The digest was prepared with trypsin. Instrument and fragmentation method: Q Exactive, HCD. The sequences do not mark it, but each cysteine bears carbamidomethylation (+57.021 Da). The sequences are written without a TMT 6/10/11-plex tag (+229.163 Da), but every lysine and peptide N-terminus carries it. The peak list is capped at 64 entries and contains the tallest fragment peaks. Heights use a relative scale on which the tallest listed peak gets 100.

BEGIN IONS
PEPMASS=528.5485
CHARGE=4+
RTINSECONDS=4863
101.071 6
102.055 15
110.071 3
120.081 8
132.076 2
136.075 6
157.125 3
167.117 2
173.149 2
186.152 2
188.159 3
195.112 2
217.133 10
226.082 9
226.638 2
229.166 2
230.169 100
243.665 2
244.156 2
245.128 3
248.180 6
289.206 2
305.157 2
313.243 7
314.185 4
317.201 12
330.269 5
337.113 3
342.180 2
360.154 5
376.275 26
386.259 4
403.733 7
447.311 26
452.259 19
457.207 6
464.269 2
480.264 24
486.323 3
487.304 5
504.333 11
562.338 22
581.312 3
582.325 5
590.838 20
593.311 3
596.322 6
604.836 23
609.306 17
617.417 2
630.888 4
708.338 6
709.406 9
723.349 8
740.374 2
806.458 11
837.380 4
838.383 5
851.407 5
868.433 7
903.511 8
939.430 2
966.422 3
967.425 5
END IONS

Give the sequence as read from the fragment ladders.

The neutral mass of the precursor (m/z 528.5485, 4+) is 2110.165 Da.

Take water plus a proton (19.018) as the start and read the y series from the C-terminus:
y1 376.275: +357.257 = K(+229.16)
y2 447.311: +71.036 = A
y3 562.338: +115.027 = D
y4 709.406: +147.068 = F
y5 806.458: +97.052 = P
y6 903.511: +97.053 = P
Last y -> MH+ (whole peptide): 1207.66 = an unresolved gap

b series, N-terminal residue first, counted from a proton (1.007):
b1 317.201: +316.194 = S with the terminal +229.16
b2 480.264: +163.063 = Y
b3 609.306: +129.042 = E
b4 723.349: +114.043 = N
b5 851.407: +128.058 = Q

Joining the ladders at b 851.407 and y 903.511: 357.26 = K(+229.16)

Result: SYENQKPPFDAK, 2110.167 Da (calculated).

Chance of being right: 0.99
Marked peaks:
230.169 → cleaved tag
376.275 → y_1
447.311 → y_2
480.264 → b_2
604.836 → b_6^2
562.338 → y_3
452.259 → y_6^2
609.306 → b_3
102.055 → imm(E)
317.201 → b_1
806.458 → y_5
217.133 → internal PF-CO
709.406 → y_4
723.349 → b_4
903.511 → y_6
120.081 → imm(F)
403.733 → y_5^2
457.207 → internal PPFD
596.322 → b_6-NH3^2
136.075 → imm(Y)
101.071 → imm(Q)
851.407 → b_5
360.154 → internal PFD
630.888 → y_7^2
581.312 → a_3
486.323 → internal QK
245.128 → internal PF
195.112 → internal PP
342.180 → internal PPF
167.117 → internal PP-CO
289.206 → a_1